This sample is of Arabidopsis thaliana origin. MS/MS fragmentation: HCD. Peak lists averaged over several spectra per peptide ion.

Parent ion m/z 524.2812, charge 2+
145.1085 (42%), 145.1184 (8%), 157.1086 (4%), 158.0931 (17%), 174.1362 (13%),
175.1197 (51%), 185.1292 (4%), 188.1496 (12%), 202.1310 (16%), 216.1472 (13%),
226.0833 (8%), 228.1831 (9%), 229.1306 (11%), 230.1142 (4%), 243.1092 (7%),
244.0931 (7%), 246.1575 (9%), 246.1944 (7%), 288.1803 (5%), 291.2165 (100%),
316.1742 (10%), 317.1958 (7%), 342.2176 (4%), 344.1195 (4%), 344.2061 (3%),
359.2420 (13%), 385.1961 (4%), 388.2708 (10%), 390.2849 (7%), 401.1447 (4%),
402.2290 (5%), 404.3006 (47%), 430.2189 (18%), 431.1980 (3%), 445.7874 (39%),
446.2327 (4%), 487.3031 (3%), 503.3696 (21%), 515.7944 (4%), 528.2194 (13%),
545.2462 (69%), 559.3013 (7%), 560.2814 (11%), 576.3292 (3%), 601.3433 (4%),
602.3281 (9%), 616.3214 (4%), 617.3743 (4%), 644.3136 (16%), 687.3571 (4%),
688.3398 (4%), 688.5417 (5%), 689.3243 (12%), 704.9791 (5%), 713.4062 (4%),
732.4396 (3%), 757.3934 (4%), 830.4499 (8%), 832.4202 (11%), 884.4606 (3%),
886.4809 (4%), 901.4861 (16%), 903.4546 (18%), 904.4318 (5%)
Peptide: (+144.10)-ATQ(+0.98)NQ(+0.98)LAR
Posterior probability: 0.95
Competing matches: (+144.10)-ATQ(+0.98)N(+0.98)QLAR (0.05)
Formula: C40[13C]3H74N13[15N]O16; Monoisotopic mass: 1046.5478 Da; Species: Arabidopsis thaliana
Peak labels for the first candidate: 175.12 -> y(1), 145.11 -> intact tag, 158.09 -> y(1)-NH3, 216.15 -> b(1), 359.24 -> y(3), 689.32 -> b(5), 188.15 -> a(1), 229.13 -> y(2)-NH3, 832.42 -> y(7), 560.28 -> b(4), 246.16 -> y(2), 602.33 -> y(5), 317.20 -> b(2), 157.11 -> y(1)-H2O, 342.22 -> y(3)-NH3